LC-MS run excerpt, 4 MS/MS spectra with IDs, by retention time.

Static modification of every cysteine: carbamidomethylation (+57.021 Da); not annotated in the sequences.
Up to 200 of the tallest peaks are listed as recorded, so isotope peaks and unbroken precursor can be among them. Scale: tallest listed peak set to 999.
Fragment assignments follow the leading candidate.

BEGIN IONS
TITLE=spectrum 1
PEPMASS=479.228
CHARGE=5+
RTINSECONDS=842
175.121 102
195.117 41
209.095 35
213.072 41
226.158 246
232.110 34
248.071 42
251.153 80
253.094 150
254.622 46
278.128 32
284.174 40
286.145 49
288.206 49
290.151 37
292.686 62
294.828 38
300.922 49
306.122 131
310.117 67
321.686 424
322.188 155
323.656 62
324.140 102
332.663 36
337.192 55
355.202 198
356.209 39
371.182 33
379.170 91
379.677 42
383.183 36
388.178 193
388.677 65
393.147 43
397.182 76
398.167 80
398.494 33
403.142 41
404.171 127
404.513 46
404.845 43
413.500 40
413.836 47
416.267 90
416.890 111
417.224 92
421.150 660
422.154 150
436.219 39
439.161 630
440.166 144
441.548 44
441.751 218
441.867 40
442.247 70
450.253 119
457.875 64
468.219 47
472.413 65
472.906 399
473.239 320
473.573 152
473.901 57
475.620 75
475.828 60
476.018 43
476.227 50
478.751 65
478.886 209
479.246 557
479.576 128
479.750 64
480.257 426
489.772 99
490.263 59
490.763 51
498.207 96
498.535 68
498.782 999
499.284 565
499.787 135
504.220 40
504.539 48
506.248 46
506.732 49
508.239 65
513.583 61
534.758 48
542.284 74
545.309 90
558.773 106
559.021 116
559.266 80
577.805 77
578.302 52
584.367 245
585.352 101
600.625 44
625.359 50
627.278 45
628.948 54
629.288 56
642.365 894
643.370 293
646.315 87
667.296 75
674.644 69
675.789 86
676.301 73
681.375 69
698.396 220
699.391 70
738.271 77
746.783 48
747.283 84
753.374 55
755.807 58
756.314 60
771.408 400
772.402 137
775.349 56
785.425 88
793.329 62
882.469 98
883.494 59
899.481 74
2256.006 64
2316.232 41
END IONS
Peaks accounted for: b4++ at 254.622 | y5++ at 292.686 | y8+++ at 294.828 | b3+ at 371.182 | b10+++ at 413.500 | b10+++ isotope at 413.836 | y8++ at 441.751 | p-H2O^5 at 475.620 | y9-H2O++ at 489.772 | y9-NH3++ at 490.263 | y9-NH3++ isotope at 490.763 | b4+ at 508.239 | y14+++ at 513.583 | y10++ at 542.284 | y11++ at 577.805 | y11++ isotope at 578.302 | y17+++ at 628.948 | y17+++ isotope at 629.288 | y18+++ at 674.644 | y6-NH3+ at 681.375 | y6+ at 698.396 | b13-H2O++ at 746.783 | b13-NH3++ at 747.283 | b13++ at 755.807 | b13++ isotope at 756.314 | y7+ at 785.425 | y8+ at 882.469
Plausible peptides:
  CPLHSCVSCHASNPSNPRPSK, 90%
Backbone bonds with an ion: 9 of 20; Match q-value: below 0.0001; Species: Homo sapiens
Probably co-isolated: EGHDPKEPEQLR (3+), giving y1+ at 175.121 | y2+ at 288.206 | y3+ at 416.267 | b4+ at 439.161 | y4+ at 545.309 | y5+ at 642.365 | y6+ at 771.408

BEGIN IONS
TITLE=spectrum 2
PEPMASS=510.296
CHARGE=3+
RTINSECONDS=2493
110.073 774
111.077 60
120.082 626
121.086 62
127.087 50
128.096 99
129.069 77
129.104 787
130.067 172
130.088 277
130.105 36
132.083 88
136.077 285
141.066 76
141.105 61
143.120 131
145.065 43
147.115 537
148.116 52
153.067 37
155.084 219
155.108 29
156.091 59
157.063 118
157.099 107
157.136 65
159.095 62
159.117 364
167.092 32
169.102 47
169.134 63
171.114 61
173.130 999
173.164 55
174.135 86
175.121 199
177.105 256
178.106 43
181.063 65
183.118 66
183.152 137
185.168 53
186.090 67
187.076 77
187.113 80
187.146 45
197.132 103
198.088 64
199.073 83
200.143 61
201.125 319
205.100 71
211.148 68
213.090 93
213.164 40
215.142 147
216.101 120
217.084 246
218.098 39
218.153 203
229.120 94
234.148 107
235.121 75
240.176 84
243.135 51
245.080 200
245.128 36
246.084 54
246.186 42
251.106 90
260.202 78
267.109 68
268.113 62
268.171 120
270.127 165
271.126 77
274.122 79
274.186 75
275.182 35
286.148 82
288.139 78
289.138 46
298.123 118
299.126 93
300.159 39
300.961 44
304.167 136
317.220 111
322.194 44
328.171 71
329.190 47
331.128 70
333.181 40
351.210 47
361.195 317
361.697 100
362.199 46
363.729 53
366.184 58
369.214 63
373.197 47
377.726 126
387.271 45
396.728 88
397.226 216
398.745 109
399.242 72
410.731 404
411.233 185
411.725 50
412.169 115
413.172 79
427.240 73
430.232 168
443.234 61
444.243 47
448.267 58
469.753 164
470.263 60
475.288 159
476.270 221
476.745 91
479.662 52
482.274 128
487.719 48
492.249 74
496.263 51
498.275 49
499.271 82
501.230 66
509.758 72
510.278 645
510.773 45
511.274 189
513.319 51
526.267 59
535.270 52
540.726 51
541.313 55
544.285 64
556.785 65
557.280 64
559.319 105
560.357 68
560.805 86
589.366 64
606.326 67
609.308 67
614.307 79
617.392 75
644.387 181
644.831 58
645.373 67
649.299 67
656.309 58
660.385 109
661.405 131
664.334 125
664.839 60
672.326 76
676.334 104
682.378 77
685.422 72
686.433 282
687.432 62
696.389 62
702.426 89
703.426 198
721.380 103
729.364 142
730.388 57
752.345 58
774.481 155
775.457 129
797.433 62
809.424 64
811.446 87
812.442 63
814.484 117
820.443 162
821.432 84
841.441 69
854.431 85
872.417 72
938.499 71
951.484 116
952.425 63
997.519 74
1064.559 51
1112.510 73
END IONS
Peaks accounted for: Imm-H at 110.073 | Imm-H isotope at 111.077 | y1-H2O+ at 129.104 | y1-NH3+ at 130.088 | y1-H2O+ isotope at 130.105 | y1+ at 147.115 | y3++ at 159.117 | y2-H2O+ at 200.143 | y2-NH3+ at 201.125 | y2+ at 218.153 | b2+ at 235.121 | y3+ at 317.220 | b7++ at 377.726 | y4+ at 448.267 | y9-NH3++ at 476.745 | b10++ at 541.313 | b5+ at 560.357 | b6+ at 617.392 | y6+ at 644.387
Plausible peptides:
  HPLLVGHMPVMVAK, 99%
Backbone bonds with an ion: 9 of 13; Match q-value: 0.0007; Species: Homo sapiens

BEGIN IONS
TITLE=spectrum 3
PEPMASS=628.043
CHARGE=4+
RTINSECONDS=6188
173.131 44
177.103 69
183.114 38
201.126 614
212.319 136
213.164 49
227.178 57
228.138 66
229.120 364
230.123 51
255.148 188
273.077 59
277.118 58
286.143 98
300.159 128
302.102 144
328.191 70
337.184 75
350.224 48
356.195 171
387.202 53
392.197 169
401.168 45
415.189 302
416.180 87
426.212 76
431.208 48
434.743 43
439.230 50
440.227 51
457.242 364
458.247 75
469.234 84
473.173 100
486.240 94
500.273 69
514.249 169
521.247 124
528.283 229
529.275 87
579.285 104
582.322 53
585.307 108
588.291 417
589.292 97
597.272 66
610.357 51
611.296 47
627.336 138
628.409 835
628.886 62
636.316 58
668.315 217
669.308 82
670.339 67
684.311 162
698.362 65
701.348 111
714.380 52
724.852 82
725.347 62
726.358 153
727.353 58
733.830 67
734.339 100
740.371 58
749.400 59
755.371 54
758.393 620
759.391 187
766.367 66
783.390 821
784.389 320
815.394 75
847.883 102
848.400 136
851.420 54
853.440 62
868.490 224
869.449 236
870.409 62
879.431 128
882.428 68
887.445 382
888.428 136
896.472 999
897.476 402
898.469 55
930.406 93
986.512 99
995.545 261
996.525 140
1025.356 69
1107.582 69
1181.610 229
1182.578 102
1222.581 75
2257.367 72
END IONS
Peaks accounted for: a2+ at 201.126 | b2+ at 229.120 | b2+ isotope at 230.123 | b3+ at 328.191 | y3+ at 392.197 | b4-NH3+ at 439.230 | y4+ at 521.247 | y5+ at 668.315 | b12++ at 724.852 | b12++ isotope at 725.347 | y6+ at 815.394 | b14++ at 847.883 | y7+ at 930.406 | b9+ at 1107.582 | b10+ at 1222.581
Plausible peptides:
  DLVQLTHYHDPEMDFFENMK, 90%
Backbone bonds with an ion: 10 of 19; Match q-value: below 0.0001; Species: Homo sapiens

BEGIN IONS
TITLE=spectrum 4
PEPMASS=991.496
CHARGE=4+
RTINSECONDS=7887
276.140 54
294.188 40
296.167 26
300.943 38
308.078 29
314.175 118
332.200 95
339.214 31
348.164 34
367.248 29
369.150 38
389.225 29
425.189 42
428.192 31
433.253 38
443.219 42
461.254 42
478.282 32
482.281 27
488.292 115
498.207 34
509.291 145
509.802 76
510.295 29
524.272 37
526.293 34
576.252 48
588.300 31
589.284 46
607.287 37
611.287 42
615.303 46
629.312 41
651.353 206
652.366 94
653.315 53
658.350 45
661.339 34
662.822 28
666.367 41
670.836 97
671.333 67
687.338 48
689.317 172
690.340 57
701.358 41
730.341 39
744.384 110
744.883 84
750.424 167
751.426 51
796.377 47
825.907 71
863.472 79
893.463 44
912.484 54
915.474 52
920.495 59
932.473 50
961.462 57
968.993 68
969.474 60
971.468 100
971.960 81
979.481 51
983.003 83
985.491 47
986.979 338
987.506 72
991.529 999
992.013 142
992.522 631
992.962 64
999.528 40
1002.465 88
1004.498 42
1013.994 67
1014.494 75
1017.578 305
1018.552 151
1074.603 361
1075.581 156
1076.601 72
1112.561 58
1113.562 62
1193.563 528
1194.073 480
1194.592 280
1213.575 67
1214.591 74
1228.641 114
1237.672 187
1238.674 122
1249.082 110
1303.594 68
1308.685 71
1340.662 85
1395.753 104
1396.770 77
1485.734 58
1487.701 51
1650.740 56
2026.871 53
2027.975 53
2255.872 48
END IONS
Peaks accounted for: y3+ at 332.200 | y5+ at 488.292 | y10++ at 509.291 | internal PESPL at 524.272 | y6+ at 651.353 | b12++ at 670.836 | b12++ isotope at 671.333 | b6+ at 689.317 | y7+ at 750.424 | y7+ isotope at 751.426 | b14++ at 825.907 | y20++ at 968.993 | p-H2O++++ at 986.979 | b17++ at 1013.994 | b17++ isotope at 1014.494 | y10+ at 1017.578 | y11+ at 1074.603 | b11-H2O+ at 1194.592 | y12+ at 1237.672 | y12+ isotope at 1238.674 | y13+ at 1308.685 | b12+ at 1340.662 | y14+ at 1395.753 | b13+ at 1487.701 | b14+ at 1650.740
Plausible peptides:
  YMGSHIPESPLQFYVNYPNSGSVSAYGPGLVYGVANK, 90%
Backbone bonds with an ion: 14 of 36; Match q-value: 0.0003; Species: Homo sapiens

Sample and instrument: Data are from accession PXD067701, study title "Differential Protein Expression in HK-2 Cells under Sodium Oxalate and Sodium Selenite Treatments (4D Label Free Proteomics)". The material is from Homo sapiens. Recorded for this sample: strain: HK-2; material: cells; treatment: sodium oxalate. The proteins were cleaved with trypsin. How were the spectra acquired? On Q Exactive, using HCD.